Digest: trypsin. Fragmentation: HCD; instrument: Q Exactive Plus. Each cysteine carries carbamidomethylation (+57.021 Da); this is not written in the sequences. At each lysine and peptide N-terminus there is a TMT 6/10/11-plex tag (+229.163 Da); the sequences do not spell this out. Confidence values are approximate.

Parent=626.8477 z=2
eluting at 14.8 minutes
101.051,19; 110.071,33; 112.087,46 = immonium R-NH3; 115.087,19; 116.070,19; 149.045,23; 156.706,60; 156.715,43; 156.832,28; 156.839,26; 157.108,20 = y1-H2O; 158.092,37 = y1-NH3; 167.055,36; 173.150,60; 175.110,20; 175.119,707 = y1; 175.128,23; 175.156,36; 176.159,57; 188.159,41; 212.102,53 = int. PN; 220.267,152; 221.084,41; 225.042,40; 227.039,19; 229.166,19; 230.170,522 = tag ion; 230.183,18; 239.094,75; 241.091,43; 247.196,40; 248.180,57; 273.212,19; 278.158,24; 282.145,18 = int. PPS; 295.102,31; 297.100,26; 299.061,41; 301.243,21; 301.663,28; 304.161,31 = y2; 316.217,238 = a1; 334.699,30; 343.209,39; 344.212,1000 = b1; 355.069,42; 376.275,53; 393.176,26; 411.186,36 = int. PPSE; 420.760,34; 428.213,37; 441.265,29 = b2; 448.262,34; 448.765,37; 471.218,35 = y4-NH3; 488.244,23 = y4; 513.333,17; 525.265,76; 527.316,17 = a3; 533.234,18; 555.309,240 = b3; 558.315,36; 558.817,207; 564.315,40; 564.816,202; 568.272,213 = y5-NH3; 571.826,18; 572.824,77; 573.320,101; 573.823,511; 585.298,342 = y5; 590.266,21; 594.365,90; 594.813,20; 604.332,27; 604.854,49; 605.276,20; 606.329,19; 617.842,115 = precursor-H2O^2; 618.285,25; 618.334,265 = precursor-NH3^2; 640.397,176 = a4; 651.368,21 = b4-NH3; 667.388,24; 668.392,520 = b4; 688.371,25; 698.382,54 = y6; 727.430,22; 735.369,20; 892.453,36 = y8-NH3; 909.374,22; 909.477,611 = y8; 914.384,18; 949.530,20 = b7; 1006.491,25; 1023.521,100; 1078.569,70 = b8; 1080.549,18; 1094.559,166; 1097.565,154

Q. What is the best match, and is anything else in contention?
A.
  NPNLPPSER [99%]